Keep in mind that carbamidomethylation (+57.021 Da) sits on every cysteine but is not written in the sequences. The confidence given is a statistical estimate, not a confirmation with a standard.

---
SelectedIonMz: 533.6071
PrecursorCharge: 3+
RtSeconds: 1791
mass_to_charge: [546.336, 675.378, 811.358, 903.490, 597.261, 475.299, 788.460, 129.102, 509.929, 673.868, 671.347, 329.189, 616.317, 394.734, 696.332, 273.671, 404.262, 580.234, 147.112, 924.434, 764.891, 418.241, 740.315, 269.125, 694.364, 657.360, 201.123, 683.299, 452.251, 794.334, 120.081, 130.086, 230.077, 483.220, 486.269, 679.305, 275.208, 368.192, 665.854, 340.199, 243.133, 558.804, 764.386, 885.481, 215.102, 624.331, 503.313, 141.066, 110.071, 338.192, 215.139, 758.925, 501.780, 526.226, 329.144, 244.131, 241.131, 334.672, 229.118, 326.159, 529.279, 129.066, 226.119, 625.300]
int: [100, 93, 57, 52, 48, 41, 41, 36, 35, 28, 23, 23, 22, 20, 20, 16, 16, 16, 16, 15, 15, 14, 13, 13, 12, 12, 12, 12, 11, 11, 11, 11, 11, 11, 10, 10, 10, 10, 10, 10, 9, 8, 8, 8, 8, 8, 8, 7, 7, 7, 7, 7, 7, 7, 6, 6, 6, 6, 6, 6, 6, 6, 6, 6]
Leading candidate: AGT[Dehydrated]GVDNVDLEAATRK
P(correct): 90%
Formula: C66H111N21O25
Monoisotopic mass: 1597.8060 Da
Mass error: -4.1 ppm
Intensity explained: 84%
Bond coverage: 14 of 15
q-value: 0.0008
Measured neutral mass: 1597.799 Da
Residues whose order the peaks leave open: T14-R15
Assignments: 129.066 [b2]; 129.102 [y1-H2O]; 130.086 [y1-NH3]; 141.066 [internal GT[Dehydrated]]; 147.112 [y1]; 201.123 [internal DL-CO]; 215.102 [internal VD]; 215.139 [internal LE-CO]; 226.119 [internal AAT-H2O]; 229.118 [internal DL]; 230.077 [internal DN]; 241.131 [a4]; 243.133 [internal LE]; 244.131 [internal AAT]; 269.125 [b4]; 273.671 [y5^2]; 329.144 [internal VDN]; 329.189 [y6-H2O^2]; 338.192 [y6^2]; 340.199 [a5]; 368.192 [b5]; 394.734 [y7^2]; 404.262 [y3]; 452.251 [y8^2]; 475.299 [y4]; 483.220 [b6]; 501.780 [y9^2]; 509.929 [y15^3]; 546.336 [y5]; 558.804 [y10^2]; 580.234 [b7-NH3]; 597.261 [b7]; 616.317 [y11^2]; 657.360 [y6-H2O]; 665.854 [y12^2]; 675.378 [y6]; 679.305 [b8-NH3]; 694.364 [y13^2]; 696.332 [b8]; 764.386 [y15^2]; 764.891 [y15^2+i]; 788.460 [y7]; 794.334 [b9-NH3]; 811.358 [b9]; 885.481 [y8-H2O]; 903.490 [y8]; 924.434 [b10]

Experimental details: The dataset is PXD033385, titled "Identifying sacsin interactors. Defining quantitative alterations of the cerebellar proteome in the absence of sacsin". Species listed for the study: Homo sapiens and Mus musculus. Sample details: strain: C57BL/6; material: cerebellum; genotype: wild type; extract: whole tissue lysate (8 M urea); method: Orbitrap Exploris 480. The peptides result from digestion with trypsin. For these spectra the fragmentation method was HCD.